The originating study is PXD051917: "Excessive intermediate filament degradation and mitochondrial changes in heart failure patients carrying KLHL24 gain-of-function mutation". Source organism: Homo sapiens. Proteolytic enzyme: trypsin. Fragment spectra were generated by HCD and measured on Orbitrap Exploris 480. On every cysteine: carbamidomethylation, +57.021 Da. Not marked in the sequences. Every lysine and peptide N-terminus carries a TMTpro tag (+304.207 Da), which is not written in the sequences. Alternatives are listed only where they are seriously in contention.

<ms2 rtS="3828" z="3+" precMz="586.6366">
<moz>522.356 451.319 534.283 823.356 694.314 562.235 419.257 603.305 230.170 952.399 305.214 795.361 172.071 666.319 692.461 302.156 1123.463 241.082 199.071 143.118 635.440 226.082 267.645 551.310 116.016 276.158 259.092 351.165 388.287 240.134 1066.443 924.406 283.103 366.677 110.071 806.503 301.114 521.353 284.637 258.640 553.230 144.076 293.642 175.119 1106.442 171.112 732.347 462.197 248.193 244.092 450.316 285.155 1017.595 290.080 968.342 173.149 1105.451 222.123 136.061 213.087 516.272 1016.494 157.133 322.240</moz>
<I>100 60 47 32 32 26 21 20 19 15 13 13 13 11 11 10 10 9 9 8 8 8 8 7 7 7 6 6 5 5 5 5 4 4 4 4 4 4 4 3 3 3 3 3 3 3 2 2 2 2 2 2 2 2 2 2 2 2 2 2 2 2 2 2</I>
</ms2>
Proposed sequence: NDCEENGLAK [99%]
Elemental formula: C60[13C]14H122N16[15N]4O26S
Mass error: -1.8 ppm
Explained intensity: 72%
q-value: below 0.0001
Protein match: 17S U2 SnRNP complex component HTATSF1 (HTATSF1, O43719)
Neutral mass: 1756.888 Da
Residues whose order the peaks leave open: none
What each peak is:
y1: 451.32
y2: 522.36
y3: 635.44
y4: 692.46
y5: 806.50
b1: 419.26
b2: 534.28
b3: 694.31
b4: 823.36
b5: 952.40
b6: 1066.44
b7: 1123.46
b2-H2O: 516.27
b7-H2O: 1105.45
b7-NH3: 1106.44
a3: 666.32
a4: 795.36
a5: 924.41
internal GL-CO: 143.12
internal NG-CO: 144.08
internal GL: 171.11
internal NG: 172.07
internal EN-H2O: 226.08
internal EE-H2O: 241.08
internal EN: 244.09
internal EE: 259.09
internal ENG-H2O: 283.10
internal NGL: 285.16
internal CE: 290.08
internal ENG: 301.11
tag ion: 305.21